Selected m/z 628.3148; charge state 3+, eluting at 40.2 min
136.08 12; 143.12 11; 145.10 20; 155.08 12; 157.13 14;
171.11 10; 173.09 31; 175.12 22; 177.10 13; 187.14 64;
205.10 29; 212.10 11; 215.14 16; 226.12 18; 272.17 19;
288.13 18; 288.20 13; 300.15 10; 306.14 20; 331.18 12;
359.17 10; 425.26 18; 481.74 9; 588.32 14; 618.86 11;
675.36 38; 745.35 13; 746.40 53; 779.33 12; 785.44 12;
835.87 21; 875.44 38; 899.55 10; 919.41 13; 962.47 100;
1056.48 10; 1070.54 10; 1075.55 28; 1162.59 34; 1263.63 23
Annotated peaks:
* 962.47 = y8
* 746.40 = y6
* 675.36 = y5
* 875.44 = y7
* 1162.59 = y10
* 173.09 = internal-TA
* 205.10 = b2
* 1075.55 = y9
* 1263.63 = y11
* 175.12 = y1
* 306.14 = b3
* 145.10 = internal-TA-CO
* 425.26 = y3
* 288.13 = b3-H2O
* 588.32 = y4
* 177.10 = a2
* 288.20 = y2
* 136.08 = Imm-Y
* 155.08 = internal-TA-H2O
* 359.17 = b4-H2O
* 481.74 = y8^2+
Suggested sequence: FGTAATATSLSEASYHLR (99%)
Modifications: none
Molecular formula: C82H127N23O28
Monoisotopic mass: 1881.9221 Da
Error: +0.3 ppm
Explained intensity: 65%
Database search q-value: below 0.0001
From protein: Type I-E CRISPR-associated protein Cse2/CasB (FRAAL0454, Q0RTG9)
Residues: 82-99
Protein's organism: Frankia alni
Neutral mass: 1881.923 Da
Stretches of unproven order: F1-G2, A4-A7

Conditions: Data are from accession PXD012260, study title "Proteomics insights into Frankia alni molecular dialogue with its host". Taxon: Frankia alni ACN14a. Sample conditions: strain: ACN14a. Cleavage enzyme: trypsin. The mass spectrometer was Q Exactive.